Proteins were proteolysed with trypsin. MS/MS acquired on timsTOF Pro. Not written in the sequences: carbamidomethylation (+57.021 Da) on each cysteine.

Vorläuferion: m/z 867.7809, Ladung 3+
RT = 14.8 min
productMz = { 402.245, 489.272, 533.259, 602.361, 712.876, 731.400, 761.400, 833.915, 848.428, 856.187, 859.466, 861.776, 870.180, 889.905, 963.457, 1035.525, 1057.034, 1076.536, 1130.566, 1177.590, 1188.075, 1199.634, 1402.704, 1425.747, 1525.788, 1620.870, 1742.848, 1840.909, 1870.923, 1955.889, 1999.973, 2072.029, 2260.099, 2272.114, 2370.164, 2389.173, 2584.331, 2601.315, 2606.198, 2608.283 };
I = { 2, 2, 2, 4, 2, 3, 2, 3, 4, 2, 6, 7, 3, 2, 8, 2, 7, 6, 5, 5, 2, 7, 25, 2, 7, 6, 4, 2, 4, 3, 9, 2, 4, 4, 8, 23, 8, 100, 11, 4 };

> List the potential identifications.
IVEFIEKPDQPQTLDSDIMAVGR
P(correct): 99%
Not ruled out: none

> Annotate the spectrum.
402.245 y4 | 489.272 b4 | 602.361 b5 | 712.876 b12 2+ | 731.400 b6 | 761.400 y7 | 848.428 y8 | 861.776 p-H2O 3+ | 963.457 y9 | 1057.034 y19 2+ | 1076.536 y10 | 1130.566 y20 2+ | 1177.590 y11 | 1199.634 b10 | 1402.704 y13 | 1525.788 b13 | 1620.870 b14-H2O | 1742.848 y16 | 1840.909 b16 | 1870.923 y17 | 1999.973 y18 | 2260.099 y20 | 2370.164 b21 | 2389.173 y21 | 2601.315 p

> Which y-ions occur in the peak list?
y4, y7, y8, y9, y10, y11, y13, y16, y17, y18, y19, y20 and y21.

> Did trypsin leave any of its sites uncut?
Missed cleavages: none.

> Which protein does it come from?
UTP--glucose-1-phosphate uridylyltransferase (galF, P0AAB7), residues 192 to 214.